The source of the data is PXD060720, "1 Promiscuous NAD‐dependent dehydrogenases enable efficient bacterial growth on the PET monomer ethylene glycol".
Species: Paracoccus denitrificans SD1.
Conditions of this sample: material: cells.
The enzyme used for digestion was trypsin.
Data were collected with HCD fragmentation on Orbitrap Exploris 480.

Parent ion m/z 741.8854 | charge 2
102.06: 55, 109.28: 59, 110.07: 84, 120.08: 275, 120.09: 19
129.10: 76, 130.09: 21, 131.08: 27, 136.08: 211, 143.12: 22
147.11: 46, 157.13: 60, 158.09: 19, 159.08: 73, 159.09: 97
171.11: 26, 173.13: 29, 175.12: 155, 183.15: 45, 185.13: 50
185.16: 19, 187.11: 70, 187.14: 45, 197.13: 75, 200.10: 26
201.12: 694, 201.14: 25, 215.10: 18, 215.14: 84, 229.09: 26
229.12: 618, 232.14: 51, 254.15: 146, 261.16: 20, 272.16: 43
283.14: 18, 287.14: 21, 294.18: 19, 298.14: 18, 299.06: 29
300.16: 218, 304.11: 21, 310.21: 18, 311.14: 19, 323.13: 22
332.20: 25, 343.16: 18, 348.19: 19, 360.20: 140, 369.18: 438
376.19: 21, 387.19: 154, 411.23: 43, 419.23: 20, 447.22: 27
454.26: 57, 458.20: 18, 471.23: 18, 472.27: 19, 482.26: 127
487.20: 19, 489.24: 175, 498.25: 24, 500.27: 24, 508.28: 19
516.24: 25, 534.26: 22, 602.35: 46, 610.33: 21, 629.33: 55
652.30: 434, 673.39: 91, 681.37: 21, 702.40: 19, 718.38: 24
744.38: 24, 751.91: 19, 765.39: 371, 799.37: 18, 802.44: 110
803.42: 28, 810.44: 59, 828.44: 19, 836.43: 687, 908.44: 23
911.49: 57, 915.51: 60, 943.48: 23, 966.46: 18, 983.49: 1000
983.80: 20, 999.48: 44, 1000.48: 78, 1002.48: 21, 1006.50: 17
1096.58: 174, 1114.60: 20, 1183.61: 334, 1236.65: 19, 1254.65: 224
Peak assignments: immonium E 102.06 | immonium F 120.08 | internal AS-CO 131.08 | immonium Y 136.08 | internal IA-CO 157.13 | y1-NH3+ 158.09 | internal AS 159.08 | y1+ 175.12 | internal IA 185.13 | a2+ 201.12 | b2+ 229.12 | y2+ 232.14 | internal LF 261.16 | a3+ 272.16 | b3+ 300.16 | internal LFA 332.20 | internal SLF 348.19 | y3+ 360.20 | b4-H2O+ 369.18 | b4+ 387.19 | internal ASLF 419.23 | y4-H2O+ 471.23 | b5-H2O+ 482.26 | y4+ 489.24 | b5+ 500.27 | internal LYEQ 534.26 | b6-H2O+ 629.33 | y5+ 652.30 | b7+ 718.38 | y6+ 765.39 | y7+ 836.43 | y8+ 983.49 | y9+ 1096.58 | y10+ 1183.61 | y11-H2O+ 1236.65 | y11+ 1254.65
Peptide call: DIASLFALYEQGR - almost certain
Modifications: none
Monoisotopic mass: 1481.7514 Da
Precursor error: +3.2 ppm
Matched intensity: 75%
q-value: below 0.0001